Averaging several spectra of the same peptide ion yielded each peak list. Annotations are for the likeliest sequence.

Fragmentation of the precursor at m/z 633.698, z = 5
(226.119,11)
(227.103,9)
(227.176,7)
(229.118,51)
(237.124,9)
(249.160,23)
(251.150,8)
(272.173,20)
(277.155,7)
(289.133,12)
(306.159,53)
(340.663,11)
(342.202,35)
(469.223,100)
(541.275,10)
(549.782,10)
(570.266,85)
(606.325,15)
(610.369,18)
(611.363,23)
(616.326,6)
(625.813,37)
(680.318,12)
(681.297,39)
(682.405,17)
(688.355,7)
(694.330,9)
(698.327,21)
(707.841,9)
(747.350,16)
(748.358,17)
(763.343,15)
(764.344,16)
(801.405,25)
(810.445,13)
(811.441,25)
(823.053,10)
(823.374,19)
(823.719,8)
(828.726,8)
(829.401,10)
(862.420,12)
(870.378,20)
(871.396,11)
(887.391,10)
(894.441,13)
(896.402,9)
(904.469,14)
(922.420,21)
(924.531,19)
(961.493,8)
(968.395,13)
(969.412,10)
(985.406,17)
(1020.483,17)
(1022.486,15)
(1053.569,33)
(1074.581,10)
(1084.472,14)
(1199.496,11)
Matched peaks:
| m/z | ion |
|---|---|
| 229.118 | b2 |
| 249.160 | internal-LY-CO |
| 251.150 | internal-LH |
| 277.155 | internal-LY |
| 289.133 | y2-NH3 |
| 306.159 | y2 |
| 340.663 | y5-H2O(2+) |
| 342.202 | b3 |
| 469.223 | y3 |
| 570.266 | y4 |
| 606.325 | b11(2+) |
| 680.318 | y5-H2O |
| 681.297 | y5-NH3 |
| 694.330 | b18(3+) |
| 698.327 | y5 |
| 823.053 | b22(3+) |
| 823.374 | b22(3+)+i |
| 823.719 | b22(3+)+2i |
| 862.420 | b15(2+) |
| 870.378 | y7 |
| 871.396 | y7+i |
| 904.469 | b8 |
| 961.493 | b9 |
| 985.406 | y8 |
| 1074.581 | b10 |
| 1084.472 | y9 |
| 1199.496 | y10 |
First choice: LDLYGKVDGLHYFSDNKDVDGDQTYMR (prob. 0.99)
Modifications: none; Chemical formula: C139H206N36O47S; Share of listed intensity explained: 56%; Bonds covered: 15 of 26; Protein: Outer membrane porin C (ompC, P06996); Protein's organism: Escherichia coli

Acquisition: Origin (species): Escherichia coli. Fragment ions were generated by HCD.